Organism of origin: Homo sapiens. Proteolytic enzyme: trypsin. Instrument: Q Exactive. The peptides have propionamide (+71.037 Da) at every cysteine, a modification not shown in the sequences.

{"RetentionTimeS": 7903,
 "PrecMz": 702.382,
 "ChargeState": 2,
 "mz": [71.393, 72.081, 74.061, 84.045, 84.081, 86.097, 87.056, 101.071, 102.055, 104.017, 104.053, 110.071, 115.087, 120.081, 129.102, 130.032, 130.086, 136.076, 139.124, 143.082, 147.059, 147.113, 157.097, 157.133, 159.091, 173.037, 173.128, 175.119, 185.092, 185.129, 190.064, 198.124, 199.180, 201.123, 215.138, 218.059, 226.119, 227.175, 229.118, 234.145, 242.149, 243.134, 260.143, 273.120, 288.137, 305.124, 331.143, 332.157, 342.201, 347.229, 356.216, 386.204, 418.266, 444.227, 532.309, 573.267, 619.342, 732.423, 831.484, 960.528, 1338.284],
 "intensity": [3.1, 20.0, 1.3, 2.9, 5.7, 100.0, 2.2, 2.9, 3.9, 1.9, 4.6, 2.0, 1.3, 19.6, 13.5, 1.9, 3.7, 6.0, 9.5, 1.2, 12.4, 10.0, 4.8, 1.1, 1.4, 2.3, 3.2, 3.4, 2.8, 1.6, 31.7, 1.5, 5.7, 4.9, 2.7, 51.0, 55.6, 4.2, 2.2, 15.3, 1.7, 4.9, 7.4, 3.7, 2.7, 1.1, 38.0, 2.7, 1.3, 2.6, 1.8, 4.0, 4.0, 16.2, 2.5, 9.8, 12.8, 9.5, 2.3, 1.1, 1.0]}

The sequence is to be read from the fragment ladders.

For precursor m/z 702.382 and charge 2+: neutral mass 1402.749 Da.

For the y series, read from the C-terminus and start from water plus a proton (19.018):
y1 147.113: +128.095 = K
y2 234.145: +87.032 = S
y3 347.229: +113.084 = L/I
y4 418.266: +71.037 = A
y5 532.309: +114.043 = N
y6 619.342: +87.033 = S
y7 732.423: +113.081 = L/I
y9 960.528: +228.105 = a gap that may be D + L/I, or E + V, or M + P, or N + N (this step gives no order)
What remains between the final y ion and the whole peptide (MH+)? 443.23 = residues not identified by this step

Reading the b ions from the N-terminus, with a proton (1.007) as the start:
b1 218.059: +217.052 = C(+71.04) with the terminal +43.01
b2 331.143: +113.084 = L/I
b3 444.227: +113.084 = L/I
b4 573.267: +129.040 = E

Joining the ladders at b 573.267 and y 732.423: 99.07 = V

Answer: the peptide is [+43.0058]-CIIEVLSNALSK, with calculated mass 1402.749 Da. The mass differences alone cannot distinguish L from I.

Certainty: strong, 90%
Identified fragments: y1 147.113, y2 234.145, y3 347.229, y4 418.266, y5 532.309, y6 619.342, y7 732.423, y9 960.528, b1 218.059, b2 331.143, b3 444.227, b4 573.267, y1-18 129.102, y1-17 130.086, a1 190.064, AL-28 internal 157.133, LS-28 internal 173.128, AL internal 185.129, II-28 internal 199.180, LS internal 201.123, IE-28 internal 215.138, II internal 227.175, EV internal 229.118, IE internal 243.134, SNA internal 273.120, IEV internal 342.201, IIE internal 356.216, LSNA internal 386.204, immonium V 72.081, immonium E-18 84.045, immonium K-17 84.081, immonium L/I 86.097, immonium N 87.056, immonium E 102.055